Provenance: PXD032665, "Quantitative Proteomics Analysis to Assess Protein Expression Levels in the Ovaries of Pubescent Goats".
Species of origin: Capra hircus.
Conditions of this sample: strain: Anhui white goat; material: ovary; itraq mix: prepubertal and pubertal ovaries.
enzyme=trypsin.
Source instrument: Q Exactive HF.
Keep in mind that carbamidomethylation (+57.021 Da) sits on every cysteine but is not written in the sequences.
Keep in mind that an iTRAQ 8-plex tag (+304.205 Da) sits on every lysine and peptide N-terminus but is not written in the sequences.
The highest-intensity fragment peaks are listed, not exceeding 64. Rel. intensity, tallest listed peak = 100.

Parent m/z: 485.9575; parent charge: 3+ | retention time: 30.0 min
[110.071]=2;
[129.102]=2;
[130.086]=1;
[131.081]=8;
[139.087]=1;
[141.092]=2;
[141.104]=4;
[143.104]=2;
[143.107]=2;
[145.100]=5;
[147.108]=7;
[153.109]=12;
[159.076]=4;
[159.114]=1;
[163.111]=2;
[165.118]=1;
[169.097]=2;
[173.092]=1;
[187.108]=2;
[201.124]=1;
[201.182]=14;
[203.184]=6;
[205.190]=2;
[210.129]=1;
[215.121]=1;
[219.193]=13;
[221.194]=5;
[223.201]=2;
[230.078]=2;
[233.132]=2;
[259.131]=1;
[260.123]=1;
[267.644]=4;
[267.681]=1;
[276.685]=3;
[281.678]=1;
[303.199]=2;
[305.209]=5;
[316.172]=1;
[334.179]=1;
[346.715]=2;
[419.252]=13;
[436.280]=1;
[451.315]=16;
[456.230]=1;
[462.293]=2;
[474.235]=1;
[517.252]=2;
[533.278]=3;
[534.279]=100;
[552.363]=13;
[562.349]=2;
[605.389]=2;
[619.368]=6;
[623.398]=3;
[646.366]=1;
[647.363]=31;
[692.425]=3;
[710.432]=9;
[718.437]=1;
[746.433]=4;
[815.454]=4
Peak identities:
451.315: y1 +K
552.363: y2 +T
276.685: y2++
623.398: y3 +A
710.432: y4 +S
419.252: b1 +N
534.279: b2 +D
647.363: b3 +L
746.433: b4 +V
267.681: y2-H2O++
605.389: y3-H2O
303.199: y3-H2O++
692.425: y4-H2O
346.715: y4-H2O++
517.252: b2-NH3
815.454: b5-H2O
619.368: a3
718.437: a4
131.081: SA-CO internal
159.076: SA internal
169.097: VS-H2O internal
173.092: AT internal
187.108: VS internal
260.123: SAT internal
305.209: tag ion
Plausible peptides:
1. NDLVSATK: 0.99
PTMs: only the fixed ones
Precursor error: -3.3 ppm
Intensity explained: 68%
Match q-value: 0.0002
Order taken from the database: none